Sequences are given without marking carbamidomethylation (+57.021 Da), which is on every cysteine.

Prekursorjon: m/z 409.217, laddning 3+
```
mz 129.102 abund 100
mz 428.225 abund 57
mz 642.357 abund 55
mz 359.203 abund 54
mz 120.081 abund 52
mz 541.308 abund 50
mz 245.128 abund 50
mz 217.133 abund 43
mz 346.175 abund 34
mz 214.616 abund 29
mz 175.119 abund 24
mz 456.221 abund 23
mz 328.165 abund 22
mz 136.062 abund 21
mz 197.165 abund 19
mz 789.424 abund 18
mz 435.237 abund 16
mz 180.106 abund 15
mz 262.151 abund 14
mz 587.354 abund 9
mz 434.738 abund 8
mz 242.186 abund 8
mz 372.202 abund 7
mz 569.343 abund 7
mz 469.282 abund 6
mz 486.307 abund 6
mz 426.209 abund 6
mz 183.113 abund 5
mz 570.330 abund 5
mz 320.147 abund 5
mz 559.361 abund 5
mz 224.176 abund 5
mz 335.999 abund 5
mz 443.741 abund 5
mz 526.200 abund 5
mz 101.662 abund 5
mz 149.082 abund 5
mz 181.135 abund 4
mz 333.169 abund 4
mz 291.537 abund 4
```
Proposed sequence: KLPFTIS[+79.9663]PSR 0.99
Modified residues: phosphorylation on S7; Calculated monoisotopic mass: 1224.6268 Da; Matched intensity: 71%; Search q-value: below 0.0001; Protein's organism: Homo sapiens; Residues whose order the peaks leave open: K1-L2, P3-F4
Ion assignments:
```
mz 129.102 abund 100 [?]
mz 428.225 abund 57 [y4-98]
mz 642.357 abund 55 [y6-98]
mz 359.203 abund 54 [y3]
mz 120.081 abund 52 [imm. F]
mz 541.308 abund 50 [y5-98]
mz 245.128 abund 50 [internal PF]
mz 217.133 abund 43 [internal PF-28]
mz 346.175 abund 34 [internal PFT]
mz 214.616 abund 29 [y4-98(2+)]
mz 175.119 abund 24 [y1]
mz 456.221 abund 23 [?]
mz 328.165 abund 22 [internal PFT-18]
mz 136.062 abund 21 [?]
mz 197.165 abund 19 [?]
mz 789.424 abund 18 [y7-98]
mz 435.237 abund 16 [?]
mz 180.106 abund 15 [y3(2+)]
mz 262.151 abund 14 [y2]
mz 587.354 abund 9 [b5]
mz 434.738 abund 8 [?]
mz 242.186 abund 8 [b2]
mz 372.202 abund 7 [?]
mz 569.343 abund 7 [b5-18]
mz 469.282 abund 6 [b4-17]
mz 486.307 abund 6 [b4]
mz 426.209 abund 6 [?]
mz 183.113 abund 5 [?]
mz 570.330 abund 5 [b5-17]
mz 320.147 abund 5 [y5(2+)]
mz 559.361 abund 5 [a5]
mz 224.176 abund 5 [b2-18]
mz 335.999 abund 5 [?]
mz 443.741 abund 5 [y8-98(2+)]
mz 526.200 abund 5 [y4]
mz 101.662 abund 5 [?]
mz 149.082 abund 5 [?]
mz 181.135 abund 4 [?]
mz 333.169 abund 4 [?]
mz 291.537 abund 4 [?]
```

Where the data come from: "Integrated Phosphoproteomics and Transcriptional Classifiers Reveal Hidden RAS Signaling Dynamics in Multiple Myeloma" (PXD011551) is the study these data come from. Organism(s): Homo sapiens. The sample: health: multiple myeloma; strain: MM.1S; extract: phosphopeptide enrichment (Fe3+-IMAC). Digestion: trypsin. Spectra were recorded on Q Exactive Plus using HCD fragmentation.